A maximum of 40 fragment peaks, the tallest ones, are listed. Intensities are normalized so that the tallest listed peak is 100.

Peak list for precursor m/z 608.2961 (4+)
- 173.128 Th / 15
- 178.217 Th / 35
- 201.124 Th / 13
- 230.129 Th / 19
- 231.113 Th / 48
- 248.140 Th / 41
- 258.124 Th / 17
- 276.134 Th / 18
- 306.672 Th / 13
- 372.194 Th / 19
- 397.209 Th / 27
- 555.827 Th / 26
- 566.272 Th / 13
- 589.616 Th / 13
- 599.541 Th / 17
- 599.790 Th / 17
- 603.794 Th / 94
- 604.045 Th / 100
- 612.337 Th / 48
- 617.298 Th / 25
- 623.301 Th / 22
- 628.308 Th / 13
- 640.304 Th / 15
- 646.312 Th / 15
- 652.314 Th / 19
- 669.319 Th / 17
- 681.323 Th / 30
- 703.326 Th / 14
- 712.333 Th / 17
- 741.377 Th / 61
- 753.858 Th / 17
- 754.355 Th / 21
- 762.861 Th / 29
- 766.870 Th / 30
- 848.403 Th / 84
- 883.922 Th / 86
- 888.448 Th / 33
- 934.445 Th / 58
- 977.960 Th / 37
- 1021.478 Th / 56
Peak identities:
  397.21 y3
  612.34 y5
  306.67 y5^2+
  741.38 y6
  888.45 y7
  766.87 y13^2+
  848.40 y14^2+
  883.92 y15^2+
  589.62 y15^3+
  934.45 y16^2+
  623.30 y16^3+
  977.96 y17^2+
  652.31 y17^3+
  1021.48 y18^2+
  681.32 y18^3+
  276.13 b2
  258.12 b2-18
  372.19 b3-17
  640.30 b11-18^2+
  669.32 b12-17^2+
  712.33 b13-18^2+
  762.86 b14-18^2+
  248.14 a2
  603.79 p-18^4+
  604.05 p-17^4+
  173.13 internal IS-28
  201.12 internal IS
ID: QFISSTAYNREGSTFESKSYK (prob. 0.99)
Modified residues: none
Formula: C107H160N28O37
Precursor error: +2.2 ppm
Intensity explained: 78%
Cleavages seen: 11 of 20
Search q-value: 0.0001
Measured neutral mass: 2429.155 Da

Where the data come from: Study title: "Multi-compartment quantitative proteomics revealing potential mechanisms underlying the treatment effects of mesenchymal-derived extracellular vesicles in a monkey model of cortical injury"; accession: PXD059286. Source species: Macaca mulatta. Aged female rhesus monkeys received a cortical injury to the hand area of primary motor cortex and were given intravenous vehicle (PBS) or mesenchymal stromal cell-derived extracellular vesicles; brain tissue, CSF and plasma proteomes were profiled over time. These runs are depleted plasma collected 14 days after injury, before the second infusion, from six monkeys. Sample details: material: depleted plasma; health: cortical injury of primary motor cortex; time: 14 days after injury (before second infusion). The protein sample was treated with trypsin for digestion. MS/MS on Orbitrap Fusion Lumos, fragmentation by HCD.